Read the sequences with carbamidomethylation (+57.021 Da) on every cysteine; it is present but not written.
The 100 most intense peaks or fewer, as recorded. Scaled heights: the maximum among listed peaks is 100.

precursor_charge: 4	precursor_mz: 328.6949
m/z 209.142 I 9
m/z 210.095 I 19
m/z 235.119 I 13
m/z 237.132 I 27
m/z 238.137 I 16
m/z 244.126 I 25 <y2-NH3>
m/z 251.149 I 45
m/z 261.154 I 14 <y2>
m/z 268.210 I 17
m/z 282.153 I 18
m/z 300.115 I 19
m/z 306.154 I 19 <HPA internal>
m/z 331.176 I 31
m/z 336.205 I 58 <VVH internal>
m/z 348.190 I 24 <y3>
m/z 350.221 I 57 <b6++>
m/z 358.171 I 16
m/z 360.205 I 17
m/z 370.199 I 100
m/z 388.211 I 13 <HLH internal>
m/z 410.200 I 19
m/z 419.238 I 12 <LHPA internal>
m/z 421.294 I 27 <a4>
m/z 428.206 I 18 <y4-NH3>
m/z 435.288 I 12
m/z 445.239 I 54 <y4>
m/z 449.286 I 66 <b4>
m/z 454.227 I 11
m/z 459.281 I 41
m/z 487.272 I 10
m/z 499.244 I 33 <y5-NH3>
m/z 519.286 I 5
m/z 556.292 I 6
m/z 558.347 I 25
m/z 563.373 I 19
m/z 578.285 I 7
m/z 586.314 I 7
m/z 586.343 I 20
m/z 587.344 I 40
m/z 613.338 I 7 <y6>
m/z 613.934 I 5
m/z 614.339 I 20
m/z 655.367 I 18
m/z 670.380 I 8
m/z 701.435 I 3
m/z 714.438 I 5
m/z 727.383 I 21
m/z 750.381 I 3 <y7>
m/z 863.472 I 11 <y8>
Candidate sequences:
1) IVVHLHPAPSNK, near certain
Molecular formula: C60H98N18O15 | Calculated mass: 1310.7459 Da | Precursor error: +3.5 ppm | Cleavages seen: 6 of 11 | From protein: Vacuolar protein-sorting-associated protein 36 (Vps36, Q91XD6) | Protein positions: 82-93 | Organism: Mus musculus

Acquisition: The sample originates from Mus musculus. The sample: treatment: proximity-dependent biotinylation of Lima1 interactors; extract: anti-biotin antibody enrichment of biotinylated peptides. Peptides were generated by digestion with trypsin. The instrument used was timsTOF Pro. These are deconvoluted peaks, so an ion of higher charge, the precursor included, can appear at its 1+ m/z.